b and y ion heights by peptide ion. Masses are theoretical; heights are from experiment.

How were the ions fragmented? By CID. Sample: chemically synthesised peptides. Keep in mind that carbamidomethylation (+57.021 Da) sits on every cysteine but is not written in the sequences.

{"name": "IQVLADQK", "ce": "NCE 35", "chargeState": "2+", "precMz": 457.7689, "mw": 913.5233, "peaks": [[147.113, 0.03, "y1"], [242.150, 0.42, "b2"], [275.171, 0.11, "y2"], [337.198, 0.02, "y6^2+"], [341.218, 0.18, "b3"], [390.198, 0.05, "y3"], [401.227, 0.11, "y7^2+"], [525.340, 0.03, "b5"], [574.320, 0.25, "y5"], [640.366, 0.12, "b6"], [673.388, 1.00, "y6"], [768.425, 0.05, "b7"], [801.446, 0.03, "y7"]]}

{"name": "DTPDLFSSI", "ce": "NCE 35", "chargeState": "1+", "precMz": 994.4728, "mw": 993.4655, "peaks": [[429.162, 0.02, "b4"], [453.234, 0.04, "y4"], [542.246, 0.28, "b5"], [566.318, 0.06, "y5"], [681.345, 0.05, "y6"], [689.314, 0.52, "b6"], [776.346, 0.36, "b7"], [778.398, 1.00, "y7"], [863.378, 0.63, "b8"], [879.446, 0.03, "y8"]]}

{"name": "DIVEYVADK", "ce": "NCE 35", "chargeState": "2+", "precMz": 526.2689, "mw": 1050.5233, "peaks": [[229.118, 0.32, "b2"], [262.140, 0.04, "y2"], [328.187, 0.12, "b3"], [333.177, 0.06, "y3"], [412.213, 0.16, "y7^2+"], [432.245, 0.06, "y4"], [457.229, 0.10, "b4"], [468.755, 0.04, "y8^2+"], [595.309, 0.20, "y5"], [620.293, 0.05, "b5"], [719.361, 0.06, "b6"], [724.351, 0.39, "y6"], [790.398, 0.06, "b7"], [823.420, 1.00, "y7"], [905.425, 0.04, "b8"]]}

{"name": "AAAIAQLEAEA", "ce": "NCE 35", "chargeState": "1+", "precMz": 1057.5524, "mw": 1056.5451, "peaks": [[526.298, 0.04, "b6"], [639.382, 0.09, "b7"], [660.320, 0.02, "y6"], [731.357, 0.02, "y7"], [768.425, 0.25, "b8"], [839.462, 0.32, "b9"], [915.478, 0.02, "y9"], [968.505, 1.00, "b10"], [986.515, 0.04, "y10"]]}

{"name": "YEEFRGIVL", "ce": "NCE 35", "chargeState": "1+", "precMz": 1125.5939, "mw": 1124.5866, "peaks": [[344.254, 0.02, "y3"], [422.156, 0.05, "b3"], [557.377, 0.04, "y5"], [569.224, 0.04, "b4"], [704.445, 1.00, "y6"], [725.325, 0.38, "b5"], [782.347, 0.07, "b6"], [833.488, 0.71, "y7"], [895.431, 0.14, "b7"], [962.531, 0.02, "y8"], [994.499, 0.42, "b8"]]}

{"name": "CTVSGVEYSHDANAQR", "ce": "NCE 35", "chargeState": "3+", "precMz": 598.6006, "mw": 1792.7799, "peaks": [[175.119, 0.01, "y1"], [244.632, 0.01, "y4^2+"], [262.086, 0.07, "b2"], [361.154, 0.04, "b3"], [374.215, 0.01, "y3"], [406.194, 0.03, "y7^2+"], [448.186, 0.02, "b4"], [449.710, 0.03, "y8^2+"], [488.258, 0.03, "y4"], [505.208, 0.02, "b5"], [531.242, 0.07, "y9^2+"], [559.295, 0.05, "y5"], [560.740, 0.03, "b10^2+"], [618.253, 0.01, "b11^2+"], [645.297, 0.04, "y11^2+"], [674.322, 0.40, "y6"], [710.794, 0.01, "b13^2+"], [717.324, 1.00, "y13^2+"], [733.319, 0.01, "b7"], [766.858, 0.64, "y14^2+"], [810.341, 0.01, "b15^2+"], [811.381, 0.02, "y7"], [817.382, 0.09, "y15^2+"], [898.413, 0.02, "y8"], [1061.476, 0.01, "y9"]]}

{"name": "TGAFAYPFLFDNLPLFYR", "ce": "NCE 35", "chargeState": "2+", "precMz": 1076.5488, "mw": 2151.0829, "peaks": [[338.182, 0.02, "y2"], [448.219, 0.07, "b5"], [485.251, 0.02, "y3"], [598.335, 0.04, "y4"], [611.282, 0.21, "b6"], [649.351, 0.04, "y10^2+"], [695.388, 0.53, "y5"], [708.335, 0.03, "b7"], [771.411, 0.18, "y12^2+"], [808.472, 0.05, "y6"], [852.943, 0.22, "y13^2+"], [855.404, 0.06, "b8"], [888.461, 0.07, "y14^2+"], [922.515, 0.12, "y7"], [961.996, 0.12, "y15^2+"], [968.488, 0.13, "b9"], [997.514, 0.01, "y16^2+"], [1037.542, 0.16, "y8"], [1115.556, 0.08, "b10"], [1184.610, 0.22, "y9"], [1230.583, 0.06, "b11"], [1297.694, 0.18, "y10"], [1344.626, 0.05, "b12"], [1457.710, 0.28, "b13"], [1541.815, 1.00, "y12"], [1554.763, 0.02, "b14"], [1667.847, 0.02, "b15"], [1704.878, 0.10, "y13"], [1775.916, 0.02, "y14"], [1814.915, 0.07, "b16"], [1977.979, 0.02, "b17"]]}

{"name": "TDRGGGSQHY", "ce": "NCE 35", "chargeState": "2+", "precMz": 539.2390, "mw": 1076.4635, "peaks": [[182.081, 0.01, "y1"], [272.627, 0.02, "b6^2+"], [319.140, 0.21, "y2"], [373.183, 0.04, "b3"], [380.173, 0.02, "b8^2+"], [430.204, 0.04, "b4"], [431.202, 0.36, "y8^2+"], [448.702, 1.00, "b9^2+"], [487.226, 0.01, "b5"], [544.247, 0.01, "b6"], [631.279, 0.04, "b7"], [648.274, 0.02, "y6"], [705.295, 0.04, "y7"], [759.338, 0.58, "b8"], [896.397, 0.04, "b9"]]}

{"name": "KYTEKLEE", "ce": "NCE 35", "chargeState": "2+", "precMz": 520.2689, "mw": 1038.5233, "peaks": [[259.645, 0.03, "y4^2+"], [277.103, 0.04, "y2"], [292.166, 0.12, "b2"], [382.221, 0.02, "b6^2+"], [390.187, 0.05, "y3"], [393.213, 0.03, "b3"], [446.742, 0.44, "b7^2+"], [456.221, 0.16, "y7^2+"], [647.325, 0.09, "y5"], [650.351, 0.13, "b5"], [748.372, 0.66, "y6"], [763.435, 0.14, "b6"], [892.477, 0.12, "b7"], [911.436, 1.00, "y7"]]}